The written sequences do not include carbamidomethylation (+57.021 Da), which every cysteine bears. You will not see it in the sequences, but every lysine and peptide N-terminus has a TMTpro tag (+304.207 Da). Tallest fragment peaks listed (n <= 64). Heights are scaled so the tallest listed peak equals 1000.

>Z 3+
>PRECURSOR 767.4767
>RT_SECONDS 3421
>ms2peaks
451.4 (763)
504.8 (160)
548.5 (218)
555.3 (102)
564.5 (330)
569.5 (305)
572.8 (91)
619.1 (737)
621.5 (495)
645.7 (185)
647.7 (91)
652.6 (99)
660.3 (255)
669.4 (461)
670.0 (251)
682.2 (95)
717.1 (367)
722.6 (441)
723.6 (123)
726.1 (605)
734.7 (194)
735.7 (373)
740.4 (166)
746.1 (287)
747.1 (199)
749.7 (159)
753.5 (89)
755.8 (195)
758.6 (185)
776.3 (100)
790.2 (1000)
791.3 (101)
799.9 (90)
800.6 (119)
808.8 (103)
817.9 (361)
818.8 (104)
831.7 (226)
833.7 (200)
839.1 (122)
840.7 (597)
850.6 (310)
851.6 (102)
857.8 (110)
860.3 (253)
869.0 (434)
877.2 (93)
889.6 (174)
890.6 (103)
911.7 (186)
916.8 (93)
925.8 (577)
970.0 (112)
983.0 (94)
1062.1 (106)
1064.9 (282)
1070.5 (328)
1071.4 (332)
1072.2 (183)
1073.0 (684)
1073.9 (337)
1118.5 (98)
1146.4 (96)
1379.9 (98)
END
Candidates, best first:
1. KAAEEVTLQTGIK - near certain, 99%
Modifications: only the fixed ones; Theoretical neutral mass: 2299.3933 Da; Mass error: +6.5 ppm; From protein: Methionine synthase (MTR, Q99707); Residues: 127-139; Observed mass: 2299.408 Da
Identified fragments: 451.4 -> y1, 564.5 -> y2, 569.5 -> b5(2+), 619.1 -> b6(2+), 621.5 -> y3, 669.4 -> b7(2+), 717.1 -> b8-H2O(2+), 722.6 -> y4, 723.6 -> y4+i, 726.1 -> b8(2+), 790.2 -> b9(2+), 808.8 -> b2, 831.7 -> b10-H2O(2+), 840.7 -> b10(2+), 850.6 -> y5, 860.3 -> b11-H2O(2+), 869.0 -> b11(2+), 916.8 -> b12-H2O(2+), 925.8 -> b12(2+), 1064.9 -> y7

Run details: Sampled organism(s): Homo sapiens. Human cancer cells treated with alkynylated stereoprobes; labelled proteins enriched and analysed by multiplexed chemoproteomic LC-MS/MS on Orbitrap Fusion/Eclipse. Recorded for this sample: strain: Ramos; material: cells. The digest was prepared with trypsin. The fragments were produced by CID. Fragment m/z values are accurate only to about 0.5.